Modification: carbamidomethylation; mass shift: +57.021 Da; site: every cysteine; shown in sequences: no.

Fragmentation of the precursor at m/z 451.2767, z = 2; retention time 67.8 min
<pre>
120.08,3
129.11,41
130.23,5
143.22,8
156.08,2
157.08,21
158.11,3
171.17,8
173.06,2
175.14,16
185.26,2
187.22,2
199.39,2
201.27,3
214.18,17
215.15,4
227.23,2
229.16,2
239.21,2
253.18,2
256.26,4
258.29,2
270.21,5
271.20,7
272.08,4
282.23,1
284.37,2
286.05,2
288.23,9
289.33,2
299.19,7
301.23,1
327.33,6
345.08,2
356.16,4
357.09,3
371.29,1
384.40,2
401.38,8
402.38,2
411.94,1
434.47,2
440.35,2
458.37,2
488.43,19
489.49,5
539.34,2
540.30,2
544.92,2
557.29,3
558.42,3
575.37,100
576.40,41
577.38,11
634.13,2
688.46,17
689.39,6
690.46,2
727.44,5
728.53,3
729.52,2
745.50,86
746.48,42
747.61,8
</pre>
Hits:
#1 AALASSLIR (50%)
#2 AAIASSLIR (50%)
I/L variants: identical fragment masses.
Precursor neutral mass: 900.539 Da
Ion assignments under the best match:
175.14,y1
288.23,y2
401.38,y3
488.43,y4
575.37,y5
143.22,b2
256.26,b3
327.33,b4
727.44,b8
157.08,y1-H2O
270.21,y2-H2O
271.20,y2-NH3
558.42,y5-NH3
402.38,y3 M+1
489.49,y4 M+1
576.40,y5 M+1
728.53,b8 M+1

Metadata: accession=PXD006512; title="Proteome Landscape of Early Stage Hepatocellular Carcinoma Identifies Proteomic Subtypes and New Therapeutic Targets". Sampled organism(s): Homo sapiens. Digestion protease: trypsin. Acquisition details: instrument Orbitrap Fusion, fragmentation HCD. Fragment tolerance: 0.5 m/z.